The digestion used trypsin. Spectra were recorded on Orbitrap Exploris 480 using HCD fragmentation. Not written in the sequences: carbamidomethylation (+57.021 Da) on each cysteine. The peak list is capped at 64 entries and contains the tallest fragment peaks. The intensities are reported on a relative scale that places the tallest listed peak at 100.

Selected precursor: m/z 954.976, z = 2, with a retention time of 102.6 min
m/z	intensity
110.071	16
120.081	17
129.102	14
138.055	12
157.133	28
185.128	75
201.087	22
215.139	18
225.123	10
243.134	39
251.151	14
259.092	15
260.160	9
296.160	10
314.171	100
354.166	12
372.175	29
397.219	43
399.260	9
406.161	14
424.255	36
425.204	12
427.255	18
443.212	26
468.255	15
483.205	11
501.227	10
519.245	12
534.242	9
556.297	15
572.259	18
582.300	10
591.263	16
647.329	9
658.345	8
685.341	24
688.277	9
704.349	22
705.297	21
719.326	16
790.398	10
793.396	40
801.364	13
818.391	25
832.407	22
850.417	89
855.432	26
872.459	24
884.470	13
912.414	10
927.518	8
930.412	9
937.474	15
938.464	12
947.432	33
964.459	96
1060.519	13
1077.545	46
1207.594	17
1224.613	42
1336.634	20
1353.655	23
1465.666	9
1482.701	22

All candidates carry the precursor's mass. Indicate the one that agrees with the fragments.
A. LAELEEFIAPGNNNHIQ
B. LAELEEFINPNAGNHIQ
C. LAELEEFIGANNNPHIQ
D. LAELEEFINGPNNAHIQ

The answer is LAELEEFINGPNNAHIQ, option D.

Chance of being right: 99%
Fragment assignments: 110.071 imm. H | 120.081 imm. F | 157.133 a2 | 185.128 b2 | 201.087 AE internal | 243.134 y2-NH3 | 251.151 HI internal | 259.092 EE internal | 260.160 y2 | 296.160 b3-H2O | 314.171 b3 | 354.166 ELE-H2O internal | 372.175 ELE internal | 397.219 y3 | 399.260 a4 | 406.161 EEF internal | 427.255 b4 | 443.212 AELE internal | 468.255 y4 | 519.245 LEEF internal | 534.242 PNNAH internal | 556.297 b5 | 582.300 y5 | 647.329 PNNAHI internal | 685.341 b6 | 793.396 y7 | 832.407 b7 | 850.417 y8 | 947.432 y9-NH3 | 964.459 y9 | 1060.519 y10-NH3 | 1077.545 y10 | 1207.594 y11-NH3 | 1224.613 y11 | 1336.634 y12-NH3 | 1353.655 y12 | 1465.666 y13-NH3 | 1482.701 y13